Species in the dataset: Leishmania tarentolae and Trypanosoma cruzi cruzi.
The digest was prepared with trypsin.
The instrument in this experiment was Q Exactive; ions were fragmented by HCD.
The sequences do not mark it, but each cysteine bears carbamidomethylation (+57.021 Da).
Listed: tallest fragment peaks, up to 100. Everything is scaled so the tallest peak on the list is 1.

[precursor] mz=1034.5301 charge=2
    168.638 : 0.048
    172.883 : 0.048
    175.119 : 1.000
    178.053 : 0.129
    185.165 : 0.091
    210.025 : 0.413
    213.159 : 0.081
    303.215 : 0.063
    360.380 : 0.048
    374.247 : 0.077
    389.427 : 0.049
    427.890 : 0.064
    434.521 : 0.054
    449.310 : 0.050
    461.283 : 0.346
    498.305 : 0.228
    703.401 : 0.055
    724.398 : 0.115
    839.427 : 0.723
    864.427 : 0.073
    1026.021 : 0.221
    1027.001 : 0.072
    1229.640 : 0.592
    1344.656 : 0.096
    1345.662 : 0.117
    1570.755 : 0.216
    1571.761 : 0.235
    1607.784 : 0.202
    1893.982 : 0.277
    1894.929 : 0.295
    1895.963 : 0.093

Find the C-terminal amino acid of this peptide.
Arginine [R].

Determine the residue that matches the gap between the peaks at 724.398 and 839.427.
A difference of 115.029 is observed; it matches aspartate (D), residue mass 115.027.

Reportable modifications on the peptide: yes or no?
No.

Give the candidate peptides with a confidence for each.
IVERPEDFTFMLESAKR
Estimated probability: 99%
Also possible: none in contention

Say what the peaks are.
y1 +R (175.119); y2 +K (303.215); y3 +A (374.247); y4 +S (461.283); y6 +LE (703.401); y10 (1229.640); y11 +D (1344.656); y13 +PE (1570.755); b2 +IV (213.159); b4 +ER (498.305); b6 +PE (724.398); b7 +D (839.427); b13 (1607.784); a2 (185.165); precursor-NH3++ (1026.021); y11 iso1 (1345.662); y13 iso1 (1571.761)